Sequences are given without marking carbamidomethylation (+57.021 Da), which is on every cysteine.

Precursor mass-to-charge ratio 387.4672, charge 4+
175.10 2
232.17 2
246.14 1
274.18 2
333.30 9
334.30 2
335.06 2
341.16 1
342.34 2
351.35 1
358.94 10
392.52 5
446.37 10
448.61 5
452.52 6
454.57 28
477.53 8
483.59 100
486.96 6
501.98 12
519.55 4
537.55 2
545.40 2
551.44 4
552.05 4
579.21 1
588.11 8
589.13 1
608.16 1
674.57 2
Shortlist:
#1 VSWHLLHEVLTGR (99%)
Calculated mass: 1545.8416 Da
Precursor mass error: -1.2 ppm
Share of listed intensity explained: 77%
Protein's organism: Homo sapiens
Measured neutral mass: 1545.840 Da
Order taken from the database: S2-W3, L5-E8, G12-R13
Peak assignments:
  483.59 y12(3+)
  454.57 y11(3+) or y8-17(2+)
  501.98 b8(2+)
  446.37 y4
  333.30 y3
  477.53 y12-18(3+)
  588.11 y10(2+)
  519.55 y9(2+)
  551.44 b9(2+)
  545.40 y5
  232.17 y2

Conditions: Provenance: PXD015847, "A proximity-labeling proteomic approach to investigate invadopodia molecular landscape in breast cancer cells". The sample is from Homo sapiens. Sample details: strain: MDA-MB-231; material: cells; extract: avidin pulldown of biotinylated proteins. For digestion, trypsin was used. Mass spectrometer used: LTQ Orbitrap Velos. Expect fragment mass errors of up to 0.5 m/z.